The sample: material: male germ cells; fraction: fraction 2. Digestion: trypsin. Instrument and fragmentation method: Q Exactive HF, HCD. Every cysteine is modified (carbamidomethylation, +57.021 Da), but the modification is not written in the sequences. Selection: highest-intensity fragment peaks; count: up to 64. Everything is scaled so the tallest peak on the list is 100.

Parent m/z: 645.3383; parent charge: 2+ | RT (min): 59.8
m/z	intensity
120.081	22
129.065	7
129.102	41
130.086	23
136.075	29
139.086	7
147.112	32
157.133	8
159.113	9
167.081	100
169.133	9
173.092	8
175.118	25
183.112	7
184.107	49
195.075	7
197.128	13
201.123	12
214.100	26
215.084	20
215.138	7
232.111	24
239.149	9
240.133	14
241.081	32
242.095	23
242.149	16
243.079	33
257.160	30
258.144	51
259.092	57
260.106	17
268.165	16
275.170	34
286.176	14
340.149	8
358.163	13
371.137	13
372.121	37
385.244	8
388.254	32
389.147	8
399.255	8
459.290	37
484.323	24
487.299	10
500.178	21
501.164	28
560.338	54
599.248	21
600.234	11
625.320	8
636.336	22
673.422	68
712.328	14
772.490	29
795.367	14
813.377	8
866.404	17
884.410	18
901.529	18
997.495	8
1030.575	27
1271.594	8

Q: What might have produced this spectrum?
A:
1. QMEEVLTALQK [0.99]

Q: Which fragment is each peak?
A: y(1) +K (147.112); y(2) +Q (275.170); y(3) +L (388.254); y(4) +A (459.290); y(5) +T (560.338); y(6) +L (673.422); y(7) +V (772.490); y(8) +E (901.529); y(9) +E (1030.575); b(2) +QM (260.106); b(3) +E (389.147); y(1)-H2O (129.102); y(1)-NH3 (130.086); y(2)-H2O (257.160); y(2)-NH3 (258.144); b(2)-H2O (242.095); b(2)-NH3 (243.079); b(3)-H2O (371.137); b(3)-NH3 (372.121); b(4)-H2O (500.178); b(4)-NH3 (501.164); b(5)-H2O (599.248); b(5)-NH3 (600.234); b(6)-H2O (712.328); b(7)-H2O (813.377); b(8)-H2O (884.410); b(9)-H2O (997.495); a(2) (232.111); parent-H2O(2+) (636.336); TA internal (173.092); LT-H2O internal (197.128); LT internal (215.138); EE-H2O internal (241.081); LQ internal (242.149); EE internal (259.092); LTA-H2O internal (268.165); LTA internal (286.176); VLTA internal (385.244)

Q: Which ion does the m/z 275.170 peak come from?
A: The signal at m/z 275.170 corresponds to y(2), namely the last 2 residues (QK), charge 1+.